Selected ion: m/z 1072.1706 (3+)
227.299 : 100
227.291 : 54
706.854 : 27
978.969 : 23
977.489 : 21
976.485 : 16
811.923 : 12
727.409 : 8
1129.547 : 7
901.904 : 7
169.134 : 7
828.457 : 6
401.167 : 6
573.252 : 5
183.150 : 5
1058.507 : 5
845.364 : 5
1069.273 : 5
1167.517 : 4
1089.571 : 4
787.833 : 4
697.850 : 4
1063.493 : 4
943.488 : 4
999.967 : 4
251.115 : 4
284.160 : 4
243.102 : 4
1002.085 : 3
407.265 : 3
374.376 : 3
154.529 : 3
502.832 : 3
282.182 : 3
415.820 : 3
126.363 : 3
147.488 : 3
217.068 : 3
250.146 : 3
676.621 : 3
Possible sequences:
* VDGETASDSESRAESAPLPVSADDTPEVLNR, good
Mods: none | Monoisotopic mass: 3213.4909 Da | Error: -0.3 ppm | Intensity explained: 29% | Cleavages seen: 11 of 30 | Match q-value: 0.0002 | Protein's organism: Homo sapiens
Annotation:
727.41	y(6)
828.46	y(7)
943.49	y(8)
1058.51	y(9)
1129.55	y(10)
706.85	y(13)++
811.92	y(15)++
401.17	b(4)
573.25	b(6)
845.36	b(17)++
901.90	b(18)++
999.97	b(20)++
697.85	y(13)-H2O++
787.83	b(16)-H2O++
282.18	int(APL)
284.16	int(PVS)
407.27	int(PLPV)

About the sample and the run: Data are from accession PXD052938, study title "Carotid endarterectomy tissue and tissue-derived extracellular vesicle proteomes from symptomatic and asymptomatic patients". The sample was obtained from Homo sapiens. Peptides were generated by digestion with trypsin. These are HCD spectra acquired on Orbitrap Exploris 480.